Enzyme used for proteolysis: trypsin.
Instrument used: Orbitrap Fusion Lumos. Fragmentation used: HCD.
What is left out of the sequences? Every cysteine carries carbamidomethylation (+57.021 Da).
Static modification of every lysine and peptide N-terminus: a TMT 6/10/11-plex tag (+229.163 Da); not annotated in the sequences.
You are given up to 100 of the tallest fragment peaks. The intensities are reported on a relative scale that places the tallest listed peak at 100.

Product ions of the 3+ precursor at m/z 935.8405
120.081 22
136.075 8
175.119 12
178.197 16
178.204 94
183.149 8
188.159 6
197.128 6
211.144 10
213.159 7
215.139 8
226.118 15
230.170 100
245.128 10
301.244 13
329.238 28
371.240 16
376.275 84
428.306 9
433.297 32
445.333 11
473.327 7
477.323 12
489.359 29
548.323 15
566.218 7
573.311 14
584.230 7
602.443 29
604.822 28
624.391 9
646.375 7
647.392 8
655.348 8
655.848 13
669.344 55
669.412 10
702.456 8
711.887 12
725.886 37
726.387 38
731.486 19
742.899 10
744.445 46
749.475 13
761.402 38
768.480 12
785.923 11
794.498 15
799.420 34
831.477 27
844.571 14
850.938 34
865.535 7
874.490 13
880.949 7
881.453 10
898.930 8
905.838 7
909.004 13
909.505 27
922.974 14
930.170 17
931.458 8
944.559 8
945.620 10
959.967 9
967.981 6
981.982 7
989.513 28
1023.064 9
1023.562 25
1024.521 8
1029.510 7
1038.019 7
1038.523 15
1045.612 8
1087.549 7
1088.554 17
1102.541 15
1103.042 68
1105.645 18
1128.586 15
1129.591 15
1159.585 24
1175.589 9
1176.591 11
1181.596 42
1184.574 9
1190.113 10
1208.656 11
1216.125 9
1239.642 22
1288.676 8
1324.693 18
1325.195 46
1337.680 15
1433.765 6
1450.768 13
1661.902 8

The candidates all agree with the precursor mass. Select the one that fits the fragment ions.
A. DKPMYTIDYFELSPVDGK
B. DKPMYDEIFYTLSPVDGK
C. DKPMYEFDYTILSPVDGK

B, sequence DKPMYDEIFYTLSPVDGK.

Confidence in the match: 99%
What each peak is:
ion	m/z
imm F	120.081
imm Y	136.075
whole tag	230.170
y1	376.275
y2	433.297
y3	548.323
b6^2+	604.822
y4	647.392
b7^2+	669.344
b2	702.456
b8^2+	725.886
b8^2+ 13C	726.387
y5	744.445
b9^2+	799.420
y6	831.477
b10^2+	880.949
b10^2+ 13C	881.453
precursor-NH3^3+	930.170
y7	944.559
y8	1045.612
b15^2+	1129.591
b7	1337.680
b8	1450.768